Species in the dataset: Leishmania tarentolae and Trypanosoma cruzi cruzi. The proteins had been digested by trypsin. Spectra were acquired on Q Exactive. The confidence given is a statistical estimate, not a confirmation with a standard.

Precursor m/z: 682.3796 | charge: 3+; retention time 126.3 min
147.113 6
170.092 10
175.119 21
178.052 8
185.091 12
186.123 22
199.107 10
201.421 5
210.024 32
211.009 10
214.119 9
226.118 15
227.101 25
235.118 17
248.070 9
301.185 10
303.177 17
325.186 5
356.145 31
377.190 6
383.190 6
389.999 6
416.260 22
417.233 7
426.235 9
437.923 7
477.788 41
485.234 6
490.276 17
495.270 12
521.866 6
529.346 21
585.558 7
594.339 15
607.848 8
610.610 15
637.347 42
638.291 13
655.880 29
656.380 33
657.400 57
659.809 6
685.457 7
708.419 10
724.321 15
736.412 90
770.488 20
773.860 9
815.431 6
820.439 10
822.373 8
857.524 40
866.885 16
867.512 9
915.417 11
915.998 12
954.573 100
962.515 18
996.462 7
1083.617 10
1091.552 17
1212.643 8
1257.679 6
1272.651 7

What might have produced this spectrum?
AAPHLFVPEEPSLQLIQR
Conf.: 99%
Runners-up: none close

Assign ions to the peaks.
175.119 y1+, 303.177 y2+, 416.260 y3+, 529.346 y4+, 657.400 y5+, 770.488 y6+, 857.524 y7+, 954.573 y8+, 477.788 y8++, 1083.617 y9+, 1212.643 y10+, 377.190 b4+, 490.276 b5+, 637.347 b6+, 736.412 b7+, 417.233 b8++, 962.515 b9+, 1091.552 b10+, 815.431 b15++, 708.419 a7+, 185.091 internal-PS, 199.107 internal-PE-CO, 227.101 internal-PE, 235.118 internal-PH, 356.145 internal-PEE, 426.235 internal-PSLQ, 495.270 internal-PHLF, 594.339 internal-PHLFV

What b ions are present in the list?
b4, b5, b6, b7, b8, b9, b10 and b15.